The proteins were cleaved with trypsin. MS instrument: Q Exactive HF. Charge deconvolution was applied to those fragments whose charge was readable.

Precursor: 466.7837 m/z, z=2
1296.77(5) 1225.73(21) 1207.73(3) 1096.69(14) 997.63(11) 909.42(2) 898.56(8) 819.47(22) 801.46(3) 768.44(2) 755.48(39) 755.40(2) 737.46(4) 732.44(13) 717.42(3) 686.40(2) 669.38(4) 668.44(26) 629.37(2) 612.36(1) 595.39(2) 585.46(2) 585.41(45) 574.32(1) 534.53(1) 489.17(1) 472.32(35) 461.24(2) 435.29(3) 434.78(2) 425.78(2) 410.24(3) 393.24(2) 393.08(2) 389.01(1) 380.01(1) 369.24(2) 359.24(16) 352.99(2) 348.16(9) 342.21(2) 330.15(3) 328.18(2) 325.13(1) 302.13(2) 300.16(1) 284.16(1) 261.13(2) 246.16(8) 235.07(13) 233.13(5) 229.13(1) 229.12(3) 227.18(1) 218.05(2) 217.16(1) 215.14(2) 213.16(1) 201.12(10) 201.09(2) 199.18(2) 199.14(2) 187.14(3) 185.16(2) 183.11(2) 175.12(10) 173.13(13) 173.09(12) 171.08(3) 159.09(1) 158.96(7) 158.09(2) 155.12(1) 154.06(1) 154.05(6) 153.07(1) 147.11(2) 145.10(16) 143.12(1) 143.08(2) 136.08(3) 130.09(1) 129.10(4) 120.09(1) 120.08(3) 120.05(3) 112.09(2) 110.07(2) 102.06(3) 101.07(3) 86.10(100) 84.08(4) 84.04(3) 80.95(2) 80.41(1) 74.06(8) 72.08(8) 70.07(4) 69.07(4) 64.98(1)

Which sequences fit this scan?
{"ISM[+15.9949]ILLAR": 0.99}

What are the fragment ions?
immonium L/I (86.10); immonium R-17 (112.09); y1-17 (158.09); a2 (173.13); y1 (175.12); b2-18 (183.11); int(IL-28) (199.18); b2 (201.12); int(IL) (227.18); y2-17 (229.13); int(M[+15.9949]I-28) (233.13); int(SM[+15.9949]) (235.07); y2 (246.16); int(M[+15.9949]I) (261.13); b3-64 (284.16); b3-18 (330.15); y3-17 (342.21); b3 (348.16); y3 (359.24); y7^2+ (410.24); precursor-64^2+ (434.78); b4 (461.24); y4 (472.32); b5 (574.32); y5 (585.41); y6-64 (668.44); y6 (732.44); y7-64 (755.48); y7-18 (801.46); y7 (819.47)

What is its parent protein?
Putative calcium/cation antiporter family protein (NVIE_006650, A0A060HHT6), residues 240 to 247.